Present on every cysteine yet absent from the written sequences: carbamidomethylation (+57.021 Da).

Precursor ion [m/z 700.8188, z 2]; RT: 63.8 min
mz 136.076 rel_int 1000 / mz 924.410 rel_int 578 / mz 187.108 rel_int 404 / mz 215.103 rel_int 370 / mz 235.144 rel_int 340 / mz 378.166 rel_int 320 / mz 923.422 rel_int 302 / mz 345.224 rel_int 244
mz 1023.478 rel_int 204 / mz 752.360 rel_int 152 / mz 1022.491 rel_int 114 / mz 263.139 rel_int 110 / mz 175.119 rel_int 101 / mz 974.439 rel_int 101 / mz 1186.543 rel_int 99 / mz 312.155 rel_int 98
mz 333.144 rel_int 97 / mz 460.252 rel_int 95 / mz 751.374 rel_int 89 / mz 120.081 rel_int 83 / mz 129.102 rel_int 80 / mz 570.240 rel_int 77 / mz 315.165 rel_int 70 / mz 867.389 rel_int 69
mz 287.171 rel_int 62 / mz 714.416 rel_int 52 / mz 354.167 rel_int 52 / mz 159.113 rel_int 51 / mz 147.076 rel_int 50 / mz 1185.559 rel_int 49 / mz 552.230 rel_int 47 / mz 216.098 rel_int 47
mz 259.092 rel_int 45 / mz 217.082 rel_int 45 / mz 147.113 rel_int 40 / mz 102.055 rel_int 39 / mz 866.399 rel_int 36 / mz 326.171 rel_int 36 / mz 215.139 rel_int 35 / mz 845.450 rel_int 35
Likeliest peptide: DVYVGDYEN(deam)GLR, 99%
Mass error: -1.8 ppm
Cleavages seen: 8 of 11
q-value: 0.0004
Species: Giardia intestinalis
Observed mass: 1399.623 Da
Residues whose order the peaks leave open: D1-V2, Y7-E8, G10-L11
Explained peaks:
- 102.055: imm E
- 136.076: imm Y
- 175.119: y1
- 187.108: a2
- 215.103: b2
- 235.144: VY-CO internal
- 263.139: VY internal
- 345.224: y3
- 378.166: b3
- 460.252: y4
- 752.360: y6
- 867.389: y7
- 924.410: y8
- 1023.478: y9
- 1186.543: y10

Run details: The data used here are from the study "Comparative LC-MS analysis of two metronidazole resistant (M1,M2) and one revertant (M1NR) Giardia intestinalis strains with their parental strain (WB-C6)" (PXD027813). Biological source: Giardia lamblia ATCC 50803. Trophozoites grown to 80% confluence in TYI-S-33, PBS-washed pellets lysed in octyl glucopyranoside/6 M urea, reduced, alkylated, on-filter trypsin digest; label-free 150 min C18 reversed-phase gradient on Q Exactive Plus Orbitrap. Sample details: material: trophozoite cells; medium: TYI-S-33; strain: WB-C6; genotype: parental, metronidazole sensitive. Digestion protease: trypsin. The measurements used Q Exactive Plus as the mass spectrometer and HCD for fragmentation.